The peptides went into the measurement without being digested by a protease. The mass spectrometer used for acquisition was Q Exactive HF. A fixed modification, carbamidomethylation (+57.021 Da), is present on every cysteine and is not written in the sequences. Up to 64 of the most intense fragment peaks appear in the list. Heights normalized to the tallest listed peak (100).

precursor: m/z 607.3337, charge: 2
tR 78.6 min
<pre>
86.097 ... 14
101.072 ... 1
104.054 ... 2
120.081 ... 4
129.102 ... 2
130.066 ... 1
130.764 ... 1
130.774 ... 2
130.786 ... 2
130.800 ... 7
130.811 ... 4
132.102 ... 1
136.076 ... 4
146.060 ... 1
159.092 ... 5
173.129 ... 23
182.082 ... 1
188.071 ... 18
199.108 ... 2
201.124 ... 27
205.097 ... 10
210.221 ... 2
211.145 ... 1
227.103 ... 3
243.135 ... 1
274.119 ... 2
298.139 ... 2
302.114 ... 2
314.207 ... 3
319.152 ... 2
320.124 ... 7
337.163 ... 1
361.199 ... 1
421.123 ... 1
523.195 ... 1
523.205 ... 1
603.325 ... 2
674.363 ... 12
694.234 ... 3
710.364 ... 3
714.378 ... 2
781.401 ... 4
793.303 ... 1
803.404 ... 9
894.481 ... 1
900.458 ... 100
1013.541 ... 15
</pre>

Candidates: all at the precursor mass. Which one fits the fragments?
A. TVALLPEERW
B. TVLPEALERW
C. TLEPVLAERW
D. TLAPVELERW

The answer is TVLPEALERW, option B.

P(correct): 0.99
Ion assignments:
imm. L/I	86.097
imm. W	159.092
a2	173.129
internal PE-CO	199.108
b2	201.124
y1	205.097
internal LP	211.145
internal PE	227.103
internal LE	243.135
internal PEA	298.139
b3	314.207
y2	361.199
y4	603.325
y5	674.363
y6	803.404
y7	900.458
y8	1013.541